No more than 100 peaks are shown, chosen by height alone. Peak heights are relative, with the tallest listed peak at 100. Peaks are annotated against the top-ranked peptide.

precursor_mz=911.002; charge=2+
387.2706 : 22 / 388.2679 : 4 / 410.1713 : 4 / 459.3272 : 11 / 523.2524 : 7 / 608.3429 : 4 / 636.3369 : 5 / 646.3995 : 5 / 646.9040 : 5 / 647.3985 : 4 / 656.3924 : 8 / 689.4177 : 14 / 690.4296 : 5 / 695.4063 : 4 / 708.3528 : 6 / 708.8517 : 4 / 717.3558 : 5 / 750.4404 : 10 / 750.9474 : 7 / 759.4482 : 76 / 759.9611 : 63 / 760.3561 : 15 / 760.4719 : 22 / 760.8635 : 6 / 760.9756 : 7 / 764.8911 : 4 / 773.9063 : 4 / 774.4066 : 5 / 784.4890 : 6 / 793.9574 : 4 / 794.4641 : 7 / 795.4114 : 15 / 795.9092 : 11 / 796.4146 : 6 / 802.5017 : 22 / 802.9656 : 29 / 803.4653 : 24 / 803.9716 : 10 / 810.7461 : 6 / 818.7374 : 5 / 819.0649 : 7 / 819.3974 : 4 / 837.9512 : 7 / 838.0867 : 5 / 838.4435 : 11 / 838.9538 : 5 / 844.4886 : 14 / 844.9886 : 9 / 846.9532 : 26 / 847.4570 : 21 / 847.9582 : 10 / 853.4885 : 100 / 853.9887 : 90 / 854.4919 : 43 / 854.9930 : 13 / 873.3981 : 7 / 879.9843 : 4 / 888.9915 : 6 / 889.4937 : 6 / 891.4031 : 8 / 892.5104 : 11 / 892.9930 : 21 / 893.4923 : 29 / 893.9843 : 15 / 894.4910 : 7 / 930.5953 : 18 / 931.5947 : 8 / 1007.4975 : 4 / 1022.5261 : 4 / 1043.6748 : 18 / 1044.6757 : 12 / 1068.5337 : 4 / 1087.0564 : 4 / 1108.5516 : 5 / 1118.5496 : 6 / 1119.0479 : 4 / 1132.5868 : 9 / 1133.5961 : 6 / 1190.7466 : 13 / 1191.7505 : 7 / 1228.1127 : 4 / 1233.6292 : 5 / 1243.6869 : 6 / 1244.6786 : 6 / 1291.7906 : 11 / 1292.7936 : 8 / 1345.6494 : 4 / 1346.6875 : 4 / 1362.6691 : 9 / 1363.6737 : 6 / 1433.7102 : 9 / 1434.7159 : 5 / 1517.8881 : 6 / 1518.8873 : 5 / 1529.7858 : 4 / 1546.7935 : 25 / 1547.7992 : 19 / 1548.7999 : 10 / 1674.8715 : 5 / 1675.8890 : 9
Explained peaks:
ion	m/z
y4	459.3272
y6	689.4177
y7	802.5017
y8	930.5953
y9	1043.6748
y10	1190.7466
y11	1291.7906
y11(2+)	646.3995
y13	1517.8881
y13(2+)	759.4482
y14(2+)	802.9656
y15(2+)	853.4885
b8	891.4031
b10	1132.5868
b11	1233.6292
b12	1362.6691
b13	1433.7102
b13(2+)	717.3558
b14	1546.7935
b14(2+)	773.9063
b15	1674.8715
b15(2+)	837.9512
y7-H2O	784.4890
y13-H2O(2+)	750.4404
y14-H2O(2+)	793.9574
y15-H2O(2+)	844.4886
b8-H2O	873.3981
b12-NH3	1345.6494
b13-H2O(2+)	708.3528
b14-NH3	1529.7858
b14-H2O(2+)	764.8911
y11(2+) isotope	646.9040
b13-H2O(2+) isotope	708.8517
y13-H2O(2+) isotope	750.9474
b14(2+) isotope	774.4066
y14-H2O(2+) isotope	794.4641
y14(2+) isotope	803.4653
y14(2+) 2nd isotope	803.9716
y15-H2O(2+) isotope	844.9886
y15(2+) isotope	853.9887
y15(2+) 2nd isotope	854.4919
y15(2+) 3rd isotope	854.9930
y8 isotope	931.5947
y9 isotope	1044.6757
b10 isotope	1133.5961
y10 isotope	1191.7505
y11 isotope	1292.7936
b12 isotope	1363.6737
b13 isotope	1434.7159
y13 isotope	1518.8873
b14 isotope	1547.7992
b14 2nd isotope	1548.7999
b15 isotope	1675.8890
Best hit: DTSPETFLKLTEALKK
Estimated probability: 99%
Elemental formula: C82H137N19O27 | Monoisotopic mass: 1819.9931 Da | Intensity explained: 63% | Backbone bonds with an ion: 14 of 15 | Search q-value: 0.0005 | Observed mass: 1819.989 Da

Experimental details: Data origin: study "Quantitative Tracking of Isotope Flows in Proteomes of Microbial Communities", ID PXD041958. Sample details: organism: acid mine drainage microbial community; material: biofilm; time: time point 0; setting: laboratory bioreactor, 40 °C, aerobic. Protease: trypsin. Spectra were recorded on LTQ Orbitrap Velos using CID fragmentation.